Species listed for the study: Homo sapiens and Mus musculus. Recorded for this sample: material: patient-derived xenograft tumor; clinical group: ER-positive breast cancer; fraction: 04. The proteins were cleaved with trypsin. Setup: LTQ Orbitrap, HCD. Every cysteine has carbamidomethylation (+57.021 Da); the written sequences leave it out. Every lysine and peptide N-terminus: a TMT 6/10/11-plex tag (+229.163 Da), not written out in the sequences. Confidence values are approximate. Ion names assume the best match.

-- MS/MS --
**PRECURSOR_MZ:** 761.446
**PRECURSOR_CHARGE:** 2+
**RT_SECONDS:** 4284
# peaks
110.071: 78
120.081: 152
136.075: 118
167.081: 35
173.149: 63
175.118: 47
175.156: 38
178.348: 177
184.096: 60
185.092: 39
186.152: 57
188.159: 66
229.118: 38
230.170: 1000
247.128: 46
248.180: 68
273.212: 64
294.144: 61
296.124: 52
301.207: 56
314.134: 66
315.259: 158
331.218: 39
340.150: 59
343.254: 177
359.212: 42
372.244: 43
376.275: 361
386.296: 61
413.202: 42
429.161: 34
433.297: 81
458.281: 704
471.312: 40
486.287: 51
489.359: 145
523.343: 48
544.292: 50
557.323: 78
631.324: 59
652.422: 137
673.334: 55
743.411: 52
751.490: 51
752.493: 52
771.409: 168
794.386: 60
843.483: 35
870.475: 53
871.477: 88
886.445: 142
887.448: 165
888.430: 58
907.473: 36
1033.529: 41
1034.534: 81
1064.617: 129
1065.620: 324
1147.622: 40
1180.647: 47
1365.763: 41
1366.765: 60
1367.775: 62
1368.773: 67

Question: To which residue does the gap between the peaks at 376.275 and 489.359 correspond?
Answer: A residue mass of 113.084, that of leucine or isoleucine (L/I), matches the observed gap of 113.084.

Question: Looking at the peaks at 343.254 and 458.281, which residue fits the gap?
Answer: The peaks are 115.027 apart, matching aspartate (D) with residue mass 115.027.

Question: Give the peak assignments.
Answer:
| m/z | ion |
|---|---|
| 376.275 | y1 |
| 489.359 | y2 |
| 652.422 | y3 |
| 751.490 | y4 |
| 1064.617 | y7 |
| 343.254 | b1 |
| 458.281 | b2 |
| 771.409 | b5 |
| 870.475 | b6 |
| 1033.529 | b7 |
| 315.259 | a1 |
| 743.411 | a5 |
| 296.124 | PSE-H2O internal |
| 314.134 | PSE internal |
| 413.202 | PSEV internal |
| 429.161 | DPSE internal |
| 136.075 | immonium Y |
| 230.170 | tag ion |

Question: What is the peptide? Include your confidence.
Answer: LDPSEVYLK
Estimated probability: 99%
Other contenders: none

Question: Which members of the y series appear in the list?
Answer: y1, y2, y3, y4 and y7.